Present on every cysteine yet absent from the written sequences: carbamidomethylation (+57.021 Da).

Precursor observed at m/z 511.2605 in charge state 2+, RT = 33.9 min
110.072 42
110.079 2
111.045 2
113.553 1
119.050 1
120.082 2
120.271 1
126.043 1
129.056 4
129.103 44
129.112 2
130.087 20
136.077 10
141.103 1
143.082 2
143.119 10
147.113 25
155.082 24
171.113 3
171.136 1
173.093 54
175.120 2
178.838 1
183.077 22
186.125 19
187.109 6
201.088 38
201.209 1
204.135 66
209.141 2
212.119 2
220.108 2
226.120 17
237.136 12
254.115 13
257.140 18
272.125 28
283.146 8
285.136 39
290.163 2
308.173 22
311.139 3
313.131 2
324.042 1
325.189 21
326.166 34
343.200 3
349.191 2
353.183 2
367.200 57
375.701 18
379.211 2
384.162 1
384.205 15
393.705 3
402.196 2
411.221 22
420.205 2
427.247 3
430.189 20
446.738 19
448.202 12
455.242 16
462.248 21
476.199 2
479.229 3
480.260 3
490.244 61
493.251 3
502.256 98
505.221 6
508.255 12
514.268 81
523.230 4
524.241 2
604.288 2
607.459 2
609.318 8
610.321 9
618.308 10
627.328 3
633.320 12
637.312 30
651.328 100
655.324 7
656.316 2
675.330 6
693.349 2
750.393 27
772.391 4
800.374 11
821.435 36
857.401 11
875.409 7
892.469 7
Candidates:
  EAAVHFYGK	99%
Monoisotopic mass: 1020.5029 Da | Intensity explained: 85% | From protein: Small glutamine-rich tetratricopeptide repeat-containing protein alpha (SGTA, O43765) | Location: 108-116 | Protein's organism: Homo sapiens | Observed mass: 1020.506 Da | Order taken from the database: none
Peak labels: 110.072 is H immonium, 120.082 is F immonium, 129.103 is y1-H2O, 130.087 is y1-NH3, 136.077 is Y immonium, 143.082 is internal AA, 143.119 is internal AV-CO, 147.113 is y1, 171.113 is internal AV, 173.093 is a2, 183.077 is b2-H2O, 186.125 is y2-H2O, 187.109 is y2-NH3, 201.088 is b2, 204.135 is y2, 209.141 is internal VH-CO, 237.136 is internal VH, 254.115 is b3-H2O, 257.140 is internal HF-CO, 272.125 is b3, 283.146 is internal FY-CO, 285.136 is internal HF, 308.173 is internal AVH, 311.139 is internal FY, 326.166 is y5 2+, 349.191 is y3-H2O, 353.183 is b4-H2O, 367.200 is y3, 375.701 is y6 2+, 379.211 is internal AAVH, 384.205 is internal VHF, 411.221 is y7 2+, 446.738 is y8 2+, 448.202 is internal HFY, 455.242 is internal AVHF, 480.260 is a5, 490.244 is b5-H2O, 502.256 is precursor-H2O 2+, 505.221 is internal HFYG, 508.255 is b5, 514.268 is y4, 627.328 is a6, 637.312 is b6-H2O, 651.328 is y5, 655.324 is b6, 750.393 is y6, 800.374 is b7-H2O, 821.435 is y7, 857.401 is b8-H2O, 875.409 is b8, 892.469 is y8

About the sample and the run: Species of origin: Homo sapiens. The fragmentation method was HCD.